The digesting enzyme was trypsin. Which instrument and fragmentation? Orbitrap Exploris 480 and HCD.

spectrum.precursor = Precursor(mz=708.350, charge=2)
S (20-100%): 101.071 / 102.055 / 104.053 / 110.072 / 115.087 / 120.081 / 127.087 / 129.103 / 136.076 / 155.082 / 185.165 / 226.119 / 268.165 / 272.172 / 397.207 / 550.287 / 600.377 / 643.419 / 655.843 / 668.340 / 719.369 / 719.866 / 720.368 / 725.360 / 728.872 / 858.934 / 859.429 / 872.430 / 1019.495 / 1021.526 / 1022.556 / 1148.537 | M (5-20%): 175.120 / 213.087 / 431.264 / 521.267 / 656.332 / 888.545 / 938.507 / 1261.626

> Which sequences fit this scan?
GPLEFFGFSTSAR
Chance of being right: 99%
Alternative assignments: n/a

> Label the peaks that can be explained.
175.120 → y1
521.267 → y5
668.340 → y6
725.360 → y7
872.430 → y8
1019.495 → y9
1148.537 → y10
1261.626 → y11
155.082 → b2
268.165 → b3
397.207 → b4
127.087 → a2
102.055 → imm. E
120.081 → imm. F

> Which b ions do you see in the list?
b2, b3 and b4.

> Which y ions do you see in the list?
y1, y5, y6, y7, y8, y9, y10 and y11.

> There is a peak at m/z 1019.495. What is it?
Assignment for m/z 1019.495: y9, i.e. the last 9 residues (FFGFSTSAR), charge 1+.